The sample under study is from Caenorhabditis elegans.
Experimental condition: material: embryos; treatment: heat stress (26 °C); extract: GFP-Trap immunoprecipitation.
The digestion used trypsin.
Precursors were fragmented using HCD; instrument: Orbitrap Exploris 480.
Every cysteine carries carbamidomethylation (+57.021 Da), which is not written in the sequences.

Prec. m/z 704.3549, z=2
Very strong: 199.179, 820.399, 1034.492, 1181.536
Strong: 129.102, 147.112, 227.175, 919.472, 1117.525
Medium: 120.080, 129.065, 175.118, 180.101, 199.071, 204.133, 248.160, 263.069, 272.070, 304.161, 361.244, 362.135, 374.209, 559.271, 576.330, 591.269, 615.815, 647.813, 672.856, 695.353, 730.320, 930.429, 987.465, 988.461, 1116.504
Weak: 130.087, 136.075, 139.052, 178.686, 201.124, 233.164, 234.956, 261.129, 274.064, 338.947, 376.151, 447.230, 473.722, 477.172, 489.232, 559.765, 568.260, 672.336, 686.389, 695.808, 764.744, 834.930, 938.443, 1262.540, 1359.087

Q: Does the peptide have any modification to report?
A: Yes. On the peptide: oxidation on M3.

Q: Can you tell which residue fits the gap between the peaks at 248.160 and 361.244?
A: A gap of 113.084 fits leucine or isoleucine (L/I), residue mass 113.084.

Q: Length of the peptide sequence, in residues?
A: It contains 12 residues.

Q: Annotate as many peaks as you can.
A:
129.102  y1-H2O
130.087  y1-NH3
147.112  y1
199.179  a2
227.175  b2
248.160  y2
263.069  M[+15.9949]D internal
361.244  y3
362.135  M[+15.9949]DV internal
374.209  b3
376.151  LM[+15.9949]D internal
489.232  b4
559.271  y10-CH4SO(2+)
576.330  y5
591.269  y10(2+)
615.815  y11-CH4SO(2+)
647.813  y11(2+)
695.353  prec-H2O(2+)
820.399  y7
919.472  y8
1034.492  y9
1181.536  y10

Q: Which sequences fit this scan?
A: LLM[+15.9949]DVDESQLTK
Confidence in the match: 0.99